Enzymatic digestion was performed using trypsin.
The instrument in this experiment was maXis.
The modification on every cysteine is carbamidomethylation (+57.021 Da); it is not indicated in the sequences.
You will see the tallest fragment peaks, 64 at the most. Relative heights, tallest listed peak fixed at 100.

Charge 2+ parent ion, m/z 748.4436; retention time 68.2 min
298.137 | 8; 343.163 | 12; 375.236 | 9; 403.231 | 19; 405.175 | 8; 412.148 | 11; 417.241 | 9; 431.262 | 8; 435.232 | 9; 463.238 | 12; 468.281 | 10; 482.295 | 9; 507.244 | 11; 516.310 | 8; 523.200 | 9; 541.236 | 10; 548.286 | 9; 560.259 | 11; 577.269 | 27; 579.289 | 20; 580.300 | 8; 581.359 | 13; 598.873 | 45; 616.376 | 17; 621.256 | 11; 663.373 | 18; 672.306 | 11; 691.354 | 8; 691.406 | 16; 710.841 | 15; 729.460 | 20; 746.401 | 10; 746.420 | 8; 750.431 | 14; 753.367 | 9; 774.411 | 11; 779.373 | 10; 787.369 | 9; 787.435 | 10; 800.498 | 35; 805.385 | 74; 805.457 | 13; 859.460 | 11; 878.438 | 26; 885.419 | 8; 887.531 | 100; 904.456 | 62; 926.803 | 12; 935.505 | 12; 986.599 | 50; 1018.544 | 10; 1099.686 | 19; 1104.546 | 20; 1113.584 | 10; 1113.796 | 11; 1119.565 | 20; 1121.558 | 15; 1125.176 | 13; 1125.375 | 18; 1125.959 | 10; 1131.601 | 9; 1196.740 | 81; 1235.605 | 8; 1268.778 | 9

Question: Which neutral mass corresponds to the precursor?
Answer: It is 1494.873 Da, since (m/z − 1.00728) × 2 gives that value.

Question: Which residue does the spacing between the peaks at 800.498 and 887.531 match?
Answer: Taking the difference yields 87.033, in agreement with serine (S), residue mass 87.032.

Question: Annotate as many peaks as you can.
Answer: 375.236 y3+, 468.281 internal PLVSA, 598.873 y11++, 616.376 y5+, 729.460 y6+, 800.498 y7+, 887.531 y8+, 986.599 y9+, 1099.686 y10+, 1196.740 y11+

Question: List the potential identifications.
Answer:
  VEAPLVSAIQLLSR (0.99)

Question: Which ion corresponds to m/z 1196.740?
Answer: For m/z 1196.740, the assignment is y11+: the last 11 residues (PLVSAIQLLSR), charge 1+.